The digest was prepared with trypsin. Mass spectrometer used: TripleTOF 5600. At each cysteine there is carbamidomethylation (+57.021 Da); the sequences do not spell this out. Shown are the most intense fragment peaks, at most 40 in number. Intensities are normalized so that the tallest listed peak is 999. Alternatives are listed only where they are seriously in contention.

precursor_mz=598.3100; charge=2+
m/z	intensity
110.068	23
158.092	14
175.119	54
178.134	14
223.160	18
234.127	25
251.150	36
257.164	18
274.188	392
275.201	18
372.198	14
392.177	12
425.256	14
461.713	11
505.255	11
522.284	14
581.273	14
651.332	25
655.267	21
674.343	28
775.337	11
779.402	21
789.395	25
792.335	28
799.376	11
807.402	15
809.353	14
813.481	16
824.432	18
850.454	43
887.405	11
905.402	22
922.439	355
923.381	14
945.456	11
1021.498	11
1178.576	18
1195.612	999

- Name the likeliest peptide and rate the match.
  LHRDEGVDVR
Certainty: confident

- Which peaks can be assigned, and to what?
  175.12,y1
274.19,y2
674.34,y6
789.40,y7
945.46,y8
251.15,b2
522.28,b4
651.33,b5
807.40,b7
922.44,b8
461.71,b8++
1021.50,b9
158.09,y1-NH3
257.16,y2-NH3
372.20,y3-NH3
505.26,b4-NH3
905.40,b8-NH3
223.16,a2
1195.61,p

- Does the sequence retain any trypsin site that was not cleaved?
  Yes, 1: after R3.

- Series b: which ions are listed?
  b2, b4, b5, b7, b8 and b9.